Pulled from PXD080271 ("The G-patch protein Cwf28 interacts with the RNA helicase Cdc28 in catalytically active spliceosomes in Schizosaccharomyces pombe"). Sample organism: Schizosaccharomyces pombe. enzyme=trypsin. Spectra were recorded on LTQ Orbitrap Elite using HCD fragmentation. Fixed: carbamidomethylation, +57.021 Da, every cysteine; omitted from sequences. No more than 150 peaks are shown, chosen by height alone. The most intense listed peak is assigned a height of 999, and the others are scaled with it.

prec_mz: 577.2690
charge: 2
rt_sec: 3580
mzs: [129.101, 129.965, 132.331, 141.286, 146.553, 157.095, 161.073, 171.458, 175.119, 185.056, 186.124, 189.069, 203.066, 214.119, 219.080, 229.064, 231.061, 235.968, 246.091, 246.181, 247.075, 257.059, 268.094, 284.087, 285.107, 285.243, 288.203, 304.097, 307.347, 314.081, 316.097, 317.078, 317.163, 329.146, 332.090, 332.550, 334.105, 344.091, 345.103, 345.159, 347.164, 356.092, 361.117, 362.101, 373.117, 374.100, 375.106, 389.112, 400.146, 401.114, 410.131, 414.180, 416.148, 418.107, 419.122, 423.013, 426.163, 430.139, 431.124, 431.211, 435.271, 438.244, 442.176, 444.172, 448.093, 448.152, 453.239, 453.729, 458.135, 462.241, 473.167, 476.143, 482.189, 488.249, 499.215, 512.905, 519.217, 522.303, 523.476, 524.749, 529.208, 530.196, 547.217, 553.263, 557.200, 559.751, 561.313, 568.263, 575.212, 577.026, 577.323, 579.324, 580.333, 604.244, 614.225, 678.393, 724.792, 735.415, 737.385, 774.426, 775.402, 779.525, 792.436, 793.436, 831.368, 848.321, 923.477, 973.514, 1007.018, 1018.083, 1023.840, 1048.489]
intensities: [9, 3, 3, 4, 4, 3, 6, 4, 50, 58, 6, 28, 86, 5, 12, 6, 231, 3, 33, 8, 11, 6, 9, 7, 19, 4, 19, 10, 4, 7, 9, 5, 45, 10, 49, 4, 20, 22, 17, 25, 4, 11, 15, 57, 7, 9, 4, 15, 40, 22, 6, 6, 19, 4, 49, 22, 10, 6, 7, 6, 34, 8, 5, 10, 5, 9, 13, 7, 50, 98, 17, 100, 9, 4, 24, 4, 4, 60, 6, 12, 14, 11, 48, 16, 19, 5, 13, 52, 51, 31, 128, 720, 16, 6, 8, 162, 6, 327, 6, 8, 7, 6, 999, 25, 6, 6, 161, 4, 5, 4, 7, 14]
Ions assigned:
m/z 175.119: y1
m/z 288.203: y2
m/z 435.271: y3
m/z 522.303: y4
m/z 579.324: y5
m/z 678.393: y6
m/z 735.415: y7
m/z 792.436: y8
m/z 923.477: y9
m/z 462.241: y9^2
m/z 231.061: b2
m/z 362.101: b3
m/z 419.122: b4
m/z 476.143: b5
m/z 575.212: b6
m/z 561.313: y5-H2O
m/z 774.426: y8-H2O
m/z 775.402: y8-NH3
m/z 453.239: y9-H2O^2
m/z 453.729: y9-NH3^2
m/z 344.091: b3-H2O
m/z 401.114: b4-H2O
m/z 458.135: b5-H2O
m/z 557.200: b6-H2O
m/z 614.225: b7-H2O
m/z 848.321: b9-H2O
m/z 203.066: a2
m/z 334.105: a3
m/z 448.152: a5
m/z 547.217: a6
m/z 568.263: precursor-H2O^2
m/z 129.101: internal-GV-CO
m/z 157.095: internal-GV
m/z 161.073: internal-MG-CO
m/z 189.069: internal-MG
m/z 214.119: internal-GGV
m/z 219.080: internal-DM-CO
m/z 246.091: internal-MGG
m/z 247.075: internal-DM
m/z 304.097: internal-DMG
m/z 345.159: internal-MGGV
m/z 361.117: internal-DMGG
m/z 580.333: y5 M+1
m/z 793.436: y8 M+1
Suggested sequence: DDMGGVGSFLR, probability 0.99
PTMs: none
Theoretical neutral mass: 1152.5234 Da
Precursor error: +0.1 ppm
Share of listed intensity explained: 81%
Bond coverage: 9 of 10
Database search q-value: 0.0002
Residues whose order the peaks leave open: none